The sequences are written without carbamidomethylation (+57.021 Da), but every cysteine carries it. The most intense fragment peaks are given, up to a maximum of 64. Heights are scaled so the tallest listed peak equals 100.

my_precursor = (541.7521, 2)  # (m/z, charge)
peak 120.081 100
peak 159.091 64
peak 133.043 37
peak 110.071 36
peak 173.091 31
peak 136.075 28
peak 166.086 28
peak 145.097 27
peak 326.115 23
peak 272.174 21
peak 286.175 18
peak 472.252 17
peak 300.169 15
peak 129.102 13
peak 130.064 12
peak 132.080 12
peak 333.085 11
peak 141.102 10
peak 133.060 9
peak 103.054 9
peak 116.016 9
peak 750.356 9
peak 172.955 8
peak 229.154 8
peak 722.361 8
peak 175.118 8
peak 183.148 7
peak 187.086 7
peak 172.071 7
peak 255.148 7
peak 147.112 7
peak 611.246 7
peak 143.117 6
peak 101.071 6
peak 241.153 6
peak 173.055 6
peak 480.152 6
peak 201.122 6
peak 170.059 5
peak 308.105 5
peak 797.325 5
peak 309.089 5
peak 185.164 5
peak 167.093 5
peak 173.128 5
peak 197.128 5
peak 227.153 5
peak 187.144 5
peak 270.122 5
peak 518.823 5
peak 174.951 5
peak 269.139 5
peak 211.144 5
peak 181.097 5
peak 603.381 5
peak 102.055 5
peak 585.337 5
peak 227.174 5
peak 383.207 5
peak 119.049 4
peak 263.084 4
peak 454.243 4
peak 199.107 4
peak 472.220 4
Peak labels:
y1 166.086
y2 326.115
y5 611.246
y6 797.325
b2 173.091
b3 286.175
b4 472.252
b5 585.337
y2-H2O 308.105
y4-H2O 480.152
b4-H2O 454.243
a2 145.097
internal GD 173.055
internal IW-CO 272.174
internal IW 300.169
internal GDC 333.085
internal WIGD 472.220
imm F 120.081
imm C(cam) 133.043
imm W 159.091
Leading candidate: TAIWIGDCF
Chance of being right: 0.99
PTMs: only the fixed ones
Elemental formula: C50H71N11O14S
Error: -0.6 ppm
Explained intensity: 56%
Backbone bonds with an ion: 6 of 8
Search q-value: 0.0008
Protein: Beta'-coat protein (Bma-copb-2, A0A0H5SR49)
Precursor neutral mass: 1081.490 Da
Cleavage: one end was not made by the enzyme

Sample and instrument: The sample under study is from Brugia malayi. Conditions of this sample: material: microfilariae; time: microfilariae; treatment: PNGase F deglycosylation in 18O water; extract: total tryptic peptides (no enrichment). Digestion: trypsin. The instrument in this experiment was Q Exactive; ions were fragmented by HCD.